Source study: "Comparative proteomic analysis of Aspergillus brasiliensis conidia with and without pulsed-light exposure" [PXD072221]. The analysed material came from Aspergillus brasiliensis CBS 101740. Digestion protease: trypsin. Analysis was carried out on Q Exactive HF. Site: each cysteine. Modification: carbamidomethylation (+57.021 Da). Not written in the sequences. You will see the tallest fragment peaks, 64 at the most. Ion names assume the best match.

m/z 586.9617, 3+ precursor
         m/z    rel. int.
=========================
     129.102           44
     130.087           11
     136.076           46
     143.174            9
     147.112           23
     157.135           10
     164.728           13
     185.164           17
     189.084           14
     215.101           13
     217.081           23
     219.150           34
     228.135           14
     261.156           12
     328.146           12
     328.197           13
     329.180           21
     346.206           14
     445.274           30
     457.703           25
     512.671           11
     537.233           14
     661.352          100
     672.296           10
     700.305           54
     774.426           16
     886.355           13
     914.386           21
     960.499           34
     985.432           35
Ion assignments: y1 = 147.112, y3 = 346.206, y4 = 445.274, y6 = 661.352, y7 = 774.426, y9 = 960.499, b5 = 537.233, b6 = 700.305, b8 = 914.386, b8++ = 457.703, b9 = 985.432, y1-NH3 = 130.087, y3-H2O = 328.197, y3-NH3 = 329.180, a2 = 129.102, internal SE-CO = 189.084, internal VD = 215.101, internal SE = 217.081, Imm-Y = 136.076
Best hit: VGHENYVDAISEVQAK
Conf.: 99%
PTMs: none
Mass error: +2.8 ppm
Matched intensity: 78%
Bonds covered: 9 of 15
Taxon: Aspergillus brasiliensis
Neutral mass: 1757.863 Da